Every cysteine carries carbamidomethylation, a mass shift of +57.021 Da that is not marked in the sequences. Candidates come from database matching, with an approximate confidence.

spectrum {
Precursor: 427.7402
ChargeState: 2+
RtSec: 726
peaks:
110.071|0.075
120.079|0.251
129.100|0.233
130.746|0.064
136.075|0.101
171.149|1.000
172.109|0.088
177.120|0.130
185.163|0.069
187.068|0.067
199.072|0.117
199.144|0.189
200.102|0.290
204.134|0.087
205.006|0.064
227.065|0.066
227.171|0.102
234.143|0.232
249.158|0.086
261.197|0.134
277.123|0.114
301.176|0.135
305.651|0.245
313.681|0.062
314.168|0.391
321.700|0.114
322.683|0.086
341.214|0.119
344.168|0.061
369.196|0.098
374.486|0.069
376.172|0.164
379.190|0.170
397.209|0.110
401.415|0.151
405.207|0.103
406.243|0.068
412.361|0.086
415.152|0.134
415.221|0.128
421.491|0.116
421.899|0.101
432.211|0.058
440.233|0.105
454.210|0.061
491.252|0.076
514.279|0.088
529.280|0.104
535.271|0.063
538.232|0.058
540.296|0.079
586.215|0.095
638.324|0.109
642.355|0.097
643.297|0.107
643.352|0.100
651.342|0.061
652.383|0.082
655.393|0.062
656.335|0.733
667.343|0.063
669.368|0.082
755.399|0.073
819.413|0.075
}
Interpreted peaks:
ion	m/z
y2	204.134
y6	656.335
y7	755.399
b2	199.144
b3	314.168
b4	415.221
b5	514.279
b6	651.342
y6-H2O	638.324
y7-H2O^2+	369.196
b4-H2O	397.209
a2	171.149
imm. H	110.071
Call: VVDTVHGK
Match probability: 95%
Modified residues: none | Calculated mass: 853.4658 Da | Precursor mass error: +0.1 ppm | Intensity explained: 36% | Protein: Liver carboxylesterase 1 (CES1, P23141) | Organism: Homo sapiens | Precursor neutral mass: 853.466 Da | Cleavage: one end was not made by the enzyme | Stretches of unproven order: G7-K8

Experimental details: Sample origin: Homo sapiens. Conditions of this sample: strain: HepaRG; material: differentiated HepaRG cells. The proteins had been digested by trypsin. Spectra from 6550 iFunnel Q-TOF LC/MS.